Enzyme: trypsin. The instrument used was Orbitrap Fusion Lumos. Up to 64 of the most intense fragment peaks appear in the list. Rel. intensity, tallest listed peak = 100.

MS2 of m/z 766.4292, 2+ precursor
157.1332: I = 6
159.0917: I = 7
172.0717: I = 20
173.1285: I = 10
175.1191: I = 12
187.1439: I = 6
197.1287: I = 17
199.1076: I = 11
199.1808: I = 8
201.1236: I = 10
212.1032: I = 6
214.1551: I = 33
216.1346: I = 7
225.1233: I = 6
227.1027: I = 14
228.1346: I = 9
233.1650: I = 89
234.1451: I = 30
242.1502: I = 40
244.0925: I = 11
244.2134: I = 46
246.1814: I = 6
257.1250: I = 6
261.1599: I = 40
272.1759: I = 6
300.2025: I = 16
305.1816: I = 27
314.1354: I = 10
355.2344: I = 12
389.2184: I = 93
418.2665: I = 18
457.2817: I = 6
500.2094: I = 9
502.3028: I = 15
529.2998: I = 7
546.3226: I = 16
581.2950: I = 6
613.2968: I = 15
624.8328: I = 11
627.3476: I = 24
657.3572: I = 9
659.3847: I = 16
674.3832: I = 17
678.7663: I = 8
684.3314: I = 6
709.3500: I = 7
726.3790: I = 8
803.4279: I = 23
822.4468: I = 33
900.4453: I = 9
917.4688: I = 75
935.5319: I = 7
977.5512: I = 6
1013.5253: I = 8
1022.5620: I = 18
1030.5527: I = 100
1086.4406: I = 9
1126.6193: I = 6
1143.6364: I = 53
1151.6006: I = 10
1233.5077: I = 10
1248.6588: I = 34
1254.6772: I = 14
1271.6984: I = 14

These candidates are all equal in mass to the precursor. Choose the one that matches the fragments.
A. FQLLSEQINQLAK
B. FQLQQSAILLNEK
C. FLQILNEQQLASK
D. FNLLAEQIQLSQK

Answer: C
Counting the matched b and y ions gives 4 for A, 2 for B, 13 for C and 0 for D.

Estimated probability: 0.99
Assignments:
214.1551 int. LQ-28
216.1346 y2-18
228.1346 int. LN
233.1650 a2
234.1451 y2
242.1502 int. LQ
244.0925 int. NE
257.1250 int. QQ
261.1599 b2
305.1816 y3
355.2344 int. LQI
389.2184 b3
418.2665 y4
500.2094 int. NEQQ
502.3028 b4
529.2998 y5-17
546.3226 y5
627.3476 y11-18^2
657.3572 y6-17
674.3832 y6
803.4279 y7
900.4453 y8-17
917.4688 y8
1013.5253 y9-17
1030.5527 y9
1126.6193 y10-17
1143.6364 y10
1254.6772 y11-17
1271.6984 y11